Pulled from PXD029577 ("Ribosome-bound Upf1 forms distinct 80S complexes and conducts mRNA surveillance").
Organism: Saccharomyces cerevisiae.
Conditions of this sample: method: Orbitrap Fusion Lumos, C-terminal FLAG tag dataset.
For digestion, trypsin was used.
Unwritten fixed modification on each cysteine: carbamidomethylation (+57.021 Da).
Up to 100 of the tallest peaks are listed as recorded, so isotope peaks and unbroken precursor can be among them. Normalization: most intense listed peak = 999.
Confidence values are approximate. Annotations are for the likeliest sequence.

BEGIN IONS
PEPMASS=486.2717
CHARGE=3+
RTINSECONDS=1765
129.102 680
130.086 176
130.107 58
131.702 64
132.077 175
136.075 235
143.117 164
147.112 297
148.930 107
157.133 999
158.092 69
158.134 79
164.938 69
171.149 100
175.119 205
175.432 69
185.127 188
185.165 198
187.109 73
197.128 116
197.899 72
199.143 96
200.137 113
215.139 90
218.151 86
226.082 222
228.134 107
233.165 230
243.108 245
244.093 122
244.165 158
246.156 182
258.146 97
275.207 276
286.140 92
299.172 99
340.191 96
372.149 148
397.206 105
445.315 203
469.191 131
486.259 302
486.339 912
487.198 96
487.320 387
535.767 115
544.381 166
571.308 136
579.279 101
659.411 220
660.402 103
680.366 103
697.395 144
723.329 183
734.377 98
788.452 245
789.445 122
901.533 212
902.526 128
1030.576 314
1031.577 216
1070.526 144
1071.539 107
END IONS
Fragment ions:
157.133  a2
129.102  y1-H2O
1030.576  y9
147.112  y1
275.207  y2
788.452  y7
659.411  y6
1031.577  y9 M+1
901.533  y8
445.315  y4
185.127  b2
130.086  y1-NH3
544.381  y5
372.149  NQE internal
571.308  y10-NH3²⁺
299.172  b3
286.140  DVA internal
158.134  a2 M+1
130.107  y1-H2O M+1
Top hit: AINQELEDVAVKK (very high, 99%)
Mods: none | Precursor mass error: -0.0 ppm | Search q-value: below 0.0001 | Protein's organism: Saccharomyces cerevisiae | Observed mass: 1455.793 Da